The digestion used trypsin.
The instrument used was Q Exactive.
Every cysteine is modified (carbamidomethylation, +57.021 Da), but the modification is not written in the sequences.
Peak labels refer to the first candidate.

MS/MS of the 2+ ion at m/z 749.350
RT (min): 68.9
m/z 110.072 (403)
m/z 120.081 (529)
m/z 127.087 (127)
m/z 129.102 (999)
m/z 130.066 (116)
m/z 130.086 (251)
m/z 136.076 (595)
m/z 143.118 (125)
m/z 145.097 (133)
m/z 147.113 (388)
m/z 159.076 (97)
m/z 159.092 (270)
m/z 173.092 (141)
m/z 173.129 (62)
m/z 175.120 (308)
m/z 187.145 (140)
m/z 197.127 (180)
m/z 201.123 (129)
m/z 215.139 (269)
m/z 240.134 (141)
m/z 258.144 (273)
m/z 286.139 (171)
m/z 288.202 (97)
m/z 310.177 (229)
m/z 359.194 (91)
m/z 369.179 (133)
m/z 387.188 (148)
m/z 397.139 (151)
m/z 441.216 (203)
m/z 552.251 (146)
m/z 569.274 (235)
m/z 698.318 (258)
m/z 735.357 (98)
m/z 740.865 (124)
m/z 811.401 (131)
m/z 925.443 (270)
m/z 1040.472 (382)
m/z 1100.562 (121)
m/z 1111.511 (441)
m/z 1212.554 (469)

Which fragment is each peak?
y1 +K (147.113) | y2 +Y (310.177) | y3 +M (441.216) | y4 +Q (569.274) | y5 +E (698.318) | y6 +L (811.401) | y7 +N (925.443) | y8 +D (1040.472) | y9 +A (1111.511) | y10 +T (1212.554) | b3 +N[Deamidated]GI (286.139) | b4 +T (387.188) | y1-H2O (129.102) | y1-NH3 (130.086) | y4-NH3 (552.251) | b4-H2O (369.179) | a3 (258.144) | a4 (359.194) | internal TA-CO (145.097) | internal TA (173.092) | internal IT-CO (187.145) | internal IT-H2O (197.127) | internal IT (215.139) | Imm-Y (136.076)

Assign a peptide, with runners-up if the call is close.
#1 N[Deamidated]GITADNLEQMYK, confident, 98%